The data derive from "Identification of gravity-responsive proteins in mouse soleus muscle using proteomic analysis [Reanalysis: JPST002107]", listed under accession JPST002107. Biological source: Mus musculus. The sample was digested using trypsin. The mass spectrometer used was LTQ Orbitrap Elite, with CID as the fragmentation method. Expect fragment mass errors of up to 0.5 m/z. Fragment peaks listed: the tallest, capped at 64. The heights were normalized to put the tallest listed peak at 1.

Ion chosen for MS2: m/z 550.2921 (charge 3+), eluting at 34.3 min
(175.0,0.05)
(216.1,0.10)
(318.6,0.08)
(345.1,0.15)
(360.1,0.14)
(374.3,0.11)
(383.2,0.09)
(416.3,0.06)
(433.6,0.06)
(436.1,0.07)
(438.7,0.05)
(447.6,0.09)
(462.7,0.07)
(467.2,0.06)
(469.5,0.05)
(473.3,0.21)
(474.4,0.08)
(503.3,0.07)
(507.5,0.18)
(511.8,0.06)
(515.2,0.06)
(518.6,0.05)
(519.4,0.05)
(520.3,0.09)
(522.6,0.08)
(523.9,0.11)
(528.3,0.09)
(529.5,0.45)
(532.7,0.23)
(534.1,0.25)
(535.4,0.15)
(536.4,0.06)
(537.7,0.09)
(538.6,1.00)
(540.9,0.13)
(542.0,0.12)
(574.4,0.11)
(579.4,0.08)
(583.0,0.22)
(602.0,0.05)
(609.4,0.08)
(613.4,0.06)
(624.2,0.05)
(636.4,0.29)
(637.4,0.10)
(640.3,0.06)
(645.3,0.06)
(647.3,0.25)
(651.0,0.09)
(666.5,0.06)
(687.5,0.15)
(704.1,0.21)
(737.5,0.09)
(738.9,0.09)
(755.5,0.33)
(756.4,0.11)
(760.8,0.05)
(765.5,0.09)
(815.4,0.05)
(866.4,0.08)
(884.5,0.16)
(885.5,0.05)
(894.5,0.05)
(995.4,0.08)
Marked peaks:
175.0 y1
216.1 a2
360.1 y2
447.6 y6 2+
467.2 b4-H2O
473.3 y3
474.4 y3 isotope
507.5 b9 2+ or y12 3+
511.8 y7 2+
528.3 a5
538.6 y8-H2O 2+ or y8-NH3 2+
583.0 y9 2+
609.4 b6-H2O
636.4 y4
637.4 y4 isotope
645.3 b11 2+
647.3 y10 2+
755.5 b7
756.4 b7 isotope
765.5 y5
884.5 b8
885.5 b8 isotope
894.5 y6
Candidate peptides:
#1 ENLKAAQEEYIK(+57.02)R [90%]
Molecular formula: C71H117N21O24 | Error: -2.2 ppm | Bond coverage: 9 of 12 | Stretches of unproven order: E1-L3